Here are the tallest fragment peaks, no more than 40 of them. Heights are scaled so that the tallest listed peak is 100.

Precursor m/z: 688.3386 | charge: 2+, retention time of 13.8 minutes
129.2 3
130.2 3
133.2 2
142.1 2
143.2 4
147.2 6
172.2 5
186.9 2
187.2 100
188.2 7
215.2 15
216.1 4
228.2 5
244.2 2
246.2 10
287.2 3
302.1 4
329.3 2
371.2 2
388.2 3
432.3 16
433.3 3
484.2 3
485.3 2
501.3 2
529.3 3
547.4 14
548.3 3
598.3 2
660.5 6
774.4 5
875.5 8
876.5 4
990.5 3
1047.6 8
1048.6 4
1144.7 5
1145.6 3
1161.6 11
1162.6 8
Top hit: TLNGDTNIDGEVK (99%)
Modified residues: none | Formula: C56H94N16O24 | Intensity explained: 84% | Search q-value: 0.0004 | Protein's organism: Apis mellifera
Identified fragments: a2 at 187.2; y4 at 432.3; b2 at 215.2; y5 at 547.4; y11 at 1161.6; y2 at 246.2; y8 at 875.5; y10 at 1047.6; y11 13C at 1162.6; y6 at 660.5; y1 at 147.2; y7 at 774.4; y11-NH3 at 1144.7; y2-H2O at 228.2; y10 13C at 1048.6; y8 13C at 876.5; y9 at 990.5; y1-H2O at 129.2; y4 13C at 433.3; y5 13C at 548.3; y5-H2O at 529.3; y11-NH3 13C at 1145.6; b5-NH3 at 484.2; b5 at 501.3; b3 at 329.3

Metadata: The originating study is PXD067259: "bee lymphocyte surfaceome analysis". The sample was prepared from Apis mellifera. The sample: material: hemocytes; extract: cell-surface tryptic shaving peptides. Proteins were cut into peptides with trypsin. Instrument and fragmentation method: Orbitrap Exploris 240, HCD. MS2 resolution: low (0.5 m/z tolerance).